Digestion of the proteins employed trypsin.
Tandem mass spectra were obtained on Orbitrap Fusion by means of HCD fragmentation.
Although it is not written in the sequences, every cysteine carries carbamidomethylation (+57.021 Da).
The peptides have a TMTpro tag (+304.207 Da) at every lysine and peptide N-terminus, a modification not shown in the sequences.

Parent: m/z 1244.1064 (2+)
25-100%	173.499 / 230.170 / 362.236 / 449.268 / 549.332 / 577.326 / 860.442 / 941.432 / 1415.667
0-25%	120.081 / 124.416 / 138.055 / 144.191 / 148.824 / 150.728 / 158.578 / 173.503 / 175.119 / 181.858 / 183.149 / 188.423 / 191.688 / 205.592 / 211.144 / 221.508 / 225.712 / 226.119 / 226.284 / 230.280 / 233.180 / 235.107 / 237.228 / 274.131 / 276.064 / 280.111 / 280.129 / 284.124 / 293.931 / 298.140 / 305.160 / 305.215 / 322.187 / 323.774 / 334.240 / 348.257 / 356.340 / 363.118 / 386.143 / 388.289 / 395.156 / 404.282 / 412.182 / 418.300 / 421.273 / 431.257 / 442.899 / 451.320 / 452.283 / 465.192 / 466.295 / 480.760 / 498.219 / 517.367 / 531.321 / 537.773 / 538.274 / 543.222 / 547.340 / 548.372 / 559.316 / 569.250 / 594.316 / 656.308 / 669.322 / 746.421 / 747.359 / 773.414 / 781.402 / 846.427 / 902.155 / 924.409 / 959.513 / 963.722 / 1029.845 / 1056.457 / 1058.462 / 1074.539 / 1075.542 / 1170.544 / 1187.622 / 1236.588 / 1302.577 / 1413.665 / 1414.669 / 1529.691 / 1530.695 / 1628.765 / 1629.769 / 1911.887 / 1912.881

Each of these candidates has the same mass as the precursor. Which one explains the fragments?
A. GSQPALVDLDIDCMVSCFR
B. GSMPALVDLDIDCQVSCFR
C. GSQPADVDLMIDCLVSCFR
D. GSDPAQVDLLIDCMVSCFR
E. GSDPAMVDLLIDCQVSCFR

C, GSQPADVDLMIDCLVSCFR. Ion matches (b and y): 6 for A, 5 for B, 14 for C, 10 for D and 5 for E.

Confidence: near certain, 99%
Peak identities: 577.326 [b3], 941.432 [y7], 449.268 [b2], 549.332 [a3], 362.236 [b1], 860.442 [b6], 1415.667 [y11 13C2], 175.119 [y1], 305.215 [whole tag], 1414.669 [y11 13C], 412.182 [int(QPAD)], 1075.542 [b8 13C], 1074.539 [b8], 569.250 [y4], 284.124 [int(PAD)], 1413.665 [y11], 1056.457 [y8], 465.192 [y3-NH3], 421.273 [a2], 120.081 [imm(F)], 498.219 [int(PADVD)], 559.316 [b3-H2O], 924.409 [y7-NH3], 431.257 [b2-H2O], 1187.622 [b9], 959.513 [b7], 781.402 [y6], 322.187 [y2], 305.160 [y2-NH3], 334.240 [a1]